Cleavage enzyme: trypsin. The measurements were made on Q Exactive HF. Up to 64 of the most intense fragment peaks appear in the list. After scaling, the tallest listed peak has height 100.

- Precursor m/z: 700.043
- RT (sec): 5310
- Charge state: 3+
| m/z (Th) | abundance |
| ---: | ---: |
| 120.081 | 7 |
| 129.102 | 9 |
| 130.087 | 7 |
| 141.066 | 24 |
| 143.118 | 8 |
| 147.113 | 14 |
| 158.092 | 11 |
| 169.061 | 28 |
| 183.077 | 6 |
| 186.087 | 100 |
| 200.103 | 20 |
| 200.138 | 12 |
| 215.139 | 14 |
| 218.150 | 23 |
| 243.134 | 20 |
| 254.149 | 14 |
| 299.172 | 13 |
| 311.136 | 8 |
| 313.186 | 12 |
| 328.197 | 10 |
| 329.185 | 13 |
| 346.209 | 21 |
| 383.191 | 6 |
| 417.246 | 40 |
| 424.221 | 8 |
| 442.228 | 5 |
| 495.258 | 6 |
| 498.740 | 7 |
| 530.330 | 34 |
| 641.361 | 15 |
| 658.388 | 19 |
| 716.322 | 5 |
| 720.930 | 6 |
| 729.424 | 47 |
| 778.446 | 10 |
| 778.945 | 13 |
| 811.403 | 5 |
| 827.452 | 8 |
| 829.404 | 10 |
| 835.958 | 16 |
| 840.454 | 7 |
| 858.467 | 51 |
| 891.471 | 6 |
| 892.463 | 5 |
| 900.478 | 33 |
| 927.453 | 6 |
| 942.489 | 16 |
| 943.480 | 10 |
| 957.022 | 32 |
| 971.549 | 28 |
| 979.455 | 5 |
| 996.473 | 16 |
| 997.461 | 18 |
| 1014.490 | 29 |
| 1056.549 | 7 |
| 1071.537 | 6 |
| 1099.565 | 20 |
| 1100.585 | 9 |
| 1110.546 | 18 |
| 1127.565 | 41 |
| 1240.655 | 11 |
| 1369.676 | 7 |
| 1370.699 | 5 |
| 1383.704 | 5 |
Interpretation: ANLEDDRLSILEAQLAQAK
Confidence: 99%
Lower-ranked matches: -
Intensity explained: 80%; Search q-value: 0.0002; Observed mass: 2097.107 Da; Stretches of unproven order: A1-N2, R7-L8
Interpreted peaks: {"129.102": "y1-H2O", "130.087": "y1-NH3", "147.113": "y1", "158.092": "a2", "169.061": "b2-NH3", "186.087": "b2", "200.103": "int. AQ", "200.138": "y2-H2O", "215.139": "int. LE-CO", "218.150": "y2", "243.134": "int. LE", "299.172": "b3", "313.186": "int. AQL", "328.197": "y3-H2O", "329.185": "y3-NH3", "346.209": "y3", "417.246": "y4", "442.228": "int. LEAQ", "498.740": "b9-H2O^2", "530.330": "y5", "641.361": "y6-NH3", "658.388": "y6", "720.930": "y13^2", "729.424": "y7", "778.446": "y14^2", "778.945": "y14^2 isotope", "835.958": "y15^2", "840.454": "y8-H2O", "858.467": "y8", "891.471": "y16-H2O^2", "900.478": "y16^2", "927.453": "b8", "957.022": "y17^2", "971.549": "y9", "996.473": "b9-H2O", "997.461": "b9-NH3", "1014.490": "b9", "1110.546": "b10-NH3", "1127.565": "b10", "1240.655": "b11"}